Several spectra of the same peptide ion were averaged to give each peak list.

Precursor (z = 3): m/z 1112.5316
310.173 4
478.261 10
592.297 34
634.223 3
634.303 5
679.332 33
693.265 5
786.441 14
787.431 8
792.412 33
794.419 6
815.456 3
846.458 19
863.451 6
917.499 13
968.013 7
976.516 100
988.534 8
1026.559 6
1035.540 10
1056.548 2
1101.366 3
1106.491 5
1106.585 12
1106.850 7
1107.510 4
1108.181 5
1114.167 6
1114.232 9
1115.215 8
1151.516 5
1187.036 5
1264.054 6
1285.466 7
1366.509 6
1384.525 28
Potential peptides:
- YGEDDETDSSSVVPPGEPVGVLAATAISNPAYK, probability 90%
Mods: none
Share of listed intensity explained: 70%
Annotation: 310.173: y2, 478.261: y4, 592.297: y5, 679.332: y6, 792.412: y7, 863.451: y8, 1035.540: y10, 1106.585: y11, 786.441: y16++, 976.516: y20++, 1285.466: b12, 1384.525: b13, 968.013: y20-NH3++, 1366.509: b13-H2O, 1106.850: prec-NH3+++

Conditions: Sample source (organism): Zea mays. Fragmentation = CID.